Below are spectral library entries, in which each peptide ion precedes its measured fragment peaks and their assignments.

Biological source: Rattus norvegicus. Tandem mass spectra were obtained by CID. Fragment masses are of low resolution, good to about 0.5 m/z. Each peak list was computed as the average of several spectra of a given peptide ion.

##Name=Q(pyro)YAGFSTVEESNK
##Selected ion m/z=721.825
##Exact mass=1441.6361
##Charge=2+
mz	Rel. Int.	label
348.2	974	y3
403.2	2344	b4
477.2	2917	y4
522.0	2830
550.0	6133	b5
551.2	1063
584.8	4001	y11++
585.5	793
586.6	855
588.4	774	y5-H2O
606.2	6533	y5
607.3	1373	y5 M+1
637.2	1447	b6
686.1	2404
690.4	836
695.6	1385
699.4	1946
700.5	1034
701.2	918
702.2	1085
703.9	9146
705.2	4138	y6
706.4	983
708.3	1289
712.0	3521
806.3	2561	y7
819.1	5801
820.3	1219
837.2	2201	b8
838.2	849	b8 M+1
857.2	1114
875.5	892
876.4	959	y8-NH3
893.4	10000	y8
894.3	1486	y8 M+1
966.3	1761	b9
967.2	1123	b9 M+1
1040.3	810	y9
1095.3	1908	b10
1097.5	959	y10
Confidence: 99%

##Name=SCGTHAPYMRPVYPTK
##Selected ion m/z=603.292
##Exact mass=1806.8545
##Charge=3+
mz	Rel. Int.	label
345.3	879	y3
468.2	906	b5-H2O
486.2	1162	b5
487.5	3613	y12+++ or y8-H2O++
504.3	1100
513.8	1095
521.2	1324	y13+++ or b14+++
534.3	1663
539.2	1576	b6-H2O
540.2	4922	y14+++
552.9	1296	b10++
557.3	2524	b6
568.4	1046
570.2	997
574.5	2084	y15+++
575.3	1060
576.2	2274
580.6	1202
581.6	1139
582.8	2817
584.5	2179
585.6	7783
586.0	4409
587.6	1584
590.8	2086
591.6	10000
592.2	2393
593.6	2830
594.5	2148
626.6	6245	y10++
651.0	975	b12++
662.1	7686	y11++
730.6	4934	y12++
732.6	4639	b13++
781.1	1038	y13++ or b14++
809.6	3032	y14++
822.6	2605
831.6	3777	b15++
832.5	1023
840.6	918
Confidence: 99%

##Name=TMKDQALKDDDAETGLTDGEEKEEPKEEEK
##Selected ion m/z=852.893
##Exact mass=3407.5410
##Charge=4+
mz	Rel. Int.	label
631.6	1644	b11++
684.7	2053
731.1	6445	y12++ or b13++
732.0	2869
759.4	4182	y6
760.5	2013	y6 M+1
788.6	3601	b7 or y13++
791.0	1913
795.2	3413
838.8	2062	y14++
867.2	1820	b16++
874.8	1885
895.9	2205	y15++
924.3	6167	y16++
924.7	4519
965.8	2130
966.8	2032
973.5	1649
974.9	10000	b18++ or y17++
975.9	2805
978.9	1865
1011.2	1852
1017.2	7041	y27+++ or y8
1030.3	2231
1039.2	3330	y18++
1045.4	4973	b28+++
1046.2	3125
1053.9	1682
1059.8	5864	y28+++
1060.3	3313
1073.6	1649
1074.8	4199	y19++
1075.1	3062
1088.6	2783
1132.1	2030	y20++
1133.1	1984
1189.3	1891
1247.1	2155	y22++
1248.1	1675
1461.3	1650
Confidence: 99%